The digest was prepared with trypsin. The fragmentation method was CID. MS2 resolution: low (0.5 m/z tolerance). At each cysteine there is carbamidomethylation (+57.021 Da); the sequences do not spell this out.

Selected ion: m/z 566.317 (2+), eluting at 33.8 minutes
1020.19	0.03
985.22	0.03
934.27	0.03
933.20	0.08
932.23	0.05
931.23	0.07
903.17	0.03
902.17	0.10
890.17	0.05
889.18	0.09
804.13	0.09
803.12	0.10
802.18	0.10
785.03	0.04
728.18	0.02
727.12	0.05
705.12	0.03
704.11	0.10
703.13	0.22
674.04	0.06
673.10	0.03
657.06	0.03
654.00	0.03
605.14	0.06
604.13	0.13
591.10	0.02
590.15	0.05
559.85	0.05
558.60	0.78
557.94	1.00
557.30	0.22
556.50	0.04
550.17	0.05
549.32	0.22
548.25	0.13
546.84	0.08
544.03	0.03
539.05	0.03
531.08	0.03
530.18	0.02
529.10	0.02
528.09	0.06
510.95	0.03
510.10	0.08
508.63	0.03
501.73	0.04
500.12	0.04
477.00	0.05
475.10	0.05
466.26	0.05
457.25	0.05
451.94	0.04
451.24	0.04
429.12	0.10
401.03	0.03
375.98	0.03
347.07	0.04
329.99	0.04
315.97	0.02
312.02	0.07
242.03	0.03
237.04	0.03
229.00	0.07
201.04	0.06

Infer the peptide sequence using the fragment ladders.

Precursor: m/z 566.317; charge: 2+; neutral mass: 1130.619 Da.

Starting from water plus a proton (19.018), the y series reads from the C-terminus:
y(n) 347.07: +328.05 = an open gap
y(n) 475.10: +128.03 = K/Q
y(n) 604.13: +129.03 = E
y(n) 703.13: +99.00 = V
y(n) 802.18: +99.05 = V
y(n) 931.23: +129.05 = E
Delta (MH+ - last y): 200.40 = maybe A + E, or L/I + S, or T + V; order not shown

Series: b; read from: N-terminus; start: a proton (1.007):
b2 201.04: +200.03 = maybe A + E, or L/I + S, or T + V; order not shown
b4 429.12: +228.08 = maybe D + L/I, or E + V, or M + P, or N + N; order not shown
b5 528.09: +98.97 = V
b6 657.06: +128.97 = E
b(n) 985.22: +328.16 = an open gap
From the end of the b ladder to the whole peptide (MH+, less water): 128.40 = K/Q

b 985.22 plus y 347.07 differs from the neutral mass plus two protons by 199.66 = maybe A + E, or L/I + S, or T + V; order not shown

Putting the steps together: <200.03>EVVE(K/Q)<199.66>(K/Q). This is not a full sequence.

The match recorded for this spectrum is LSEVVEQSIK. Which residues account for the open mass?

LS accounts for the 200.03 gap (calc. 200.116).
SI accounts for the 199.66 gap (calc. 200.116).
The whole peptide comes to 1130.618 Da, against 1130.619 measured.

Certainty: 99%
Fragment annotation:
ion	m/z
y(3)	347.07
y(4)	475.10
y(5)	604.13
y(6)	703.13
y(7)	802.18
y(8)	931.23
b(2)	201.04
b(4)	429.12
b(5)	528.09
b(6)	657.06
b(9)	985.22
y(2)-H2O	242.03
b(3)-H2O	312.02
b(5)-H2O	510.10
a(4)	401.03
prec-H2O++	557.30
prec-NH3++	557.94
b(5)-H2O 13C	510.95
b(5) 13C	529.10
y(5) 13C	605.14
y(6) 13C	704.11
y(8) 13C	932.23